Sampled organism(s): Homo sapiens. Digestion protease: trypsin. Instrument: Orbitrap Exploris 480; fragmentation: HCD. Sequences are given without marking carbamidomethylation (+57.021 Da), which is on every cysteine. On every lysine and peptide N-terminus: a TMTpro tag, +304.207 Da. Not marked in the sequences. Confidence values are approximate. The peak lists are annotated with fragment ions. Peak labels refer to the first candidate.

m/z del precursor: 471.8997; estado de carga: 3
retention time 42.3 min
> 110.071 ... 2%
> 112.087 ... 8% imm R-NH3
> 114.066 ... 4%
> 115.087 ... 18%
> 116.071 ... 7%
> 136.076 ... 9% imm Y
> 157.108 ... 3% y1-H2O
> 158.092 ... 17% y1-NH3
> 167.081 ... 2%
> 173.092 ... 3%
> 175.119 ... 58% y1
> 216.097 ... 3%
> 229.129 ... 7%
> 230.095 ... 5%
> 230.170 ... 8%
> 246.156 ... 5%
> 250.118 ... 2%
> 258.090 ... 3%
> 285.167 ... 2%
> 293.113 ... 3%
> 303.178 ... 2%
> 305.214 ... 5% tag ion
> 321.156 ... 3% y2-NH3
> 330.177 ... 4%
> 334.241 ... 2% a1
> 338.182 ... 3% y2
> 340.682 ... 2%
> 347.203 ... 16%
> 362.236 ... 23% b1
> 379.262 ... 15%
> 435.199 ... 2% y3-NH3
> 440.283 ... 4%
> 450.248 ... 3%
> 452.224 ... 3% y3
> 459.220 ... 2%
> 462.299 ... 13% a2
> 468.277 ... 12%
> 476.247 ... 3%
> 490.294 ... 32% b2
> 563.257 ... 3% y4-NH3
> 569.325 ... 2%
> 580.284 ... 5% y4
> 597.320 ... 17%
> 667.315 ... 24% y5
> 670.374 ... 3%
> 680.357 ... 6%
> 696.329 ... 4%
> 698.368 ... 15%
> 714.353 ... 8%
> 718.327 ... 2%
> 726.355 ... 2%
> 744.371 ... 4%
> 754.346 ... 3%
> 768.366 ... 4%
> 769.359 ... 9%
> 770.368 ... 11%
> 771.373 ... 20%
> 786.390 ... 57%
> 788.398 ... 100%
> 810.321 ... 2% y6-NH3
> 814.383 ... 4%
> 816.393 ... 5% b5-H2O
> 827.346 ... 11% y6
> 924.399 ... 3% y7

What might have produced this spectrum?
GQPCSQNYR (99%)

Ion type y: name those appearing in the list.
y1, y2, y3, y4, y5, y6 and y7.